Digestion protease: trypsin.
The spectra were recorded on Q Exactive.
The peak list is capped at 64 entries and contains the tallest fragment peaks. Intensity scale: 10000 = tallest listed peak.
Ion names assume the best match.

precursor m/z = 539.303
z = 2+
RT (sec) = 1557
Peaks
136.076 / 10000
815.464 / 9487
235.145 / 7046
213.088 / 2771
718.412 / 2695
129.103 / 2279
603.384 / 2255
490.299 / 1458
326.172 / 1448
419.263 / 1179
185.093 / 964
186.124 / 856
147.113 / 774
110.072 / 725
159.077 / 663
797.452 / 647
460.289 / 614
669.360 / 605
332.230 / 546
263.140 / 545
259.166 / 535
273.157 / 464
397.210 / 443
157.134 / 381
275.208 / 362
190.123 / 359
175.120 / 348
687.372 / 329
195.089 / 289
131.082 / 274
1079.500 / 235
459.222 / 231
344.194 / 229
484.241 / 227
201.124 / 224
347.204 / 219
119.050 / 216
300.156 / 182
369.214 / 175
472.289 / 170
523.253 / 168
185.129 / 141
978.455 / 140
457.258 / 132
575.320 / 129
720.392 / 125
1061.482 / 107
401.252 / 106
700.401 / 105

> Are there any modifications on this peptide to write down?
No reportable modification.

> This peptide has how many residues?
Length: 10 residues.

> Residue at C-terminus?
Lysine, written K.

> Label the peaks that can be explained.
y1: 147.113
y2: 275.208
y3: 332.230
y4: 419.263
y5: 490.299
y6: 603.384
y7: 718.412
y8: 815.464
b2: 263.140
y1-H2O: 129.103
y4-H2O: 401.252
y5-H2O: 472.289
y7-H2O: 700.401
y8-H2O: 797.452
a2: 235.145
int(AS-CO): 131.082
int(LA-CO): 157.134
int(AS): 159.077
int(PD-CO): 185.093
int(LA): 185.129
int(GK): 186.124
int(PD): 213.088
int(SGK): 273.157
int(DLA): 300.156
int(PDL): 326.172
int(ASGK): 344.194
int(PDLA): 397.210
int(PDLAS): 484.241
immonium Y: 136.076

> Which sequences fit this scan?
YVPDLASGKK (confidence 0.99)

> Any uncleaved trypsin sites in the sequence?
The peptide has 1, after K9.

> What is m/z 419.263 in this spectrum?
m/z 419.263 = y4; the last 4 residues (SGKK), charge 1+.

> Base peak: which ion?
m/z 136.076 is identified as immonium Y, representing the immonium ion of tyrosine.